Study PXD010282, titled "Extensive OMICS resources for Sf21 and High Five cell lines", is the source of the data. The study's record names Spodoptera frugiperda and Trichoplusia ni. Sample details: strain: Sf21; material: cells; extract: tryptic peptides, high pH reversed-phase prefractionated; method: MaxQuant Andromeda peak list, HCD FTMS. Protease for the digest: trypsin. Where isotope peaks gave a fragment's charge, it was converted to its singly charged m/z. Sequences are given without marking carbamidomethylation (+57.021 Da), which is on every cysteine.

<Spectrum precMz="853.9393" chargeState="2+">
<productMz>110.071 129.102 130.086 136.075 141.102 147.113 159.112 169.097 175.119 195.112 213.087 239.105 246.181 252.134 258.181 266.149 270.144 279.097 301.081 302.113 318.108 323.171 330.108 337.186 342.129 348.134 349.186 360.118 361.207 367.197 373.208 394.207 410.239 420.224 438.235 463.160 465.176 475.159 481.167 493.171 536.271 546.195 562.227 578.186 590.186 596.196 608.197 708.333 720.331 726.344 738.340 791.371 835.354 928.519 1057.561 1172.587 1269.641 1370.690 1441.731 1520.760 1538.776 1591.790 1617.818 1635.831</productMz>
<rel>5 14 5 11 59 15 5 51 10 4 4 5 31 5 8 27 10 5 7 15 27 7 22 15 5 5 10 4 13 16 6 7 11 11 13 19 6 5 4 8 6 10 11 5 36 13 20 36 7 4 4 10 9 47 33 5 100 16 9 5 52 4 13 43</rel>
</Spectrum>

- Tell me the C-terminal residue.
  Arginine, symbol R.

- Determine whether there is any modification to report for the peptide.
  No, nothing to report.

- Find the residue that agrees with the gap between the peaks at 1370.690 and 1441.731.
  The match is alanine (A): gap 71.041, residue mass 71.037.

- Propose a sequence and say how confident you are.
  APPATPDEPAANVTTVR
Match probability: 99%
Competing matches: none in contention

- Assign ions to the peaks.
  {"y1": 175.12, "y9": 928.52, "y10": 1057.56, "y11": 1172.59, "y12": 1269.64, "y13": 1370.69, "y14": 1441.73, "y15": 1538.78, "y16": 1635.83, "b2": 169.10, "b3": 266.15, "b4": 337.19, "b5": 438.24, "y15-H2O": 1520.76, "y16-H2O": 1617.82, "b5-H2O": 420.22, "a2": 141.10, "a5": 410.24, "int PP": 195.11, "int PD": 213.09, "int PAT-H2O": 252.13, "int PAT": 270.14, "int PDE": 342.13, "int PPAT": 367.20}

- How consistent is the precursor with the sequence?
  The m/z calculates to 853.9390, so the error is +0.3 ppm.

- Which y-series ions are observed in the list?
  y1, y9, y10, y11, y12, y13, y14, y15 and y16.

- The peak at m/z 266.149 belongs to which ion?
  m/z 266.149 represents b3, namely the first 3 residues (APP), charge 1+.

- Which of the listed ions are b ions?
  b2, b3, b4 and b5.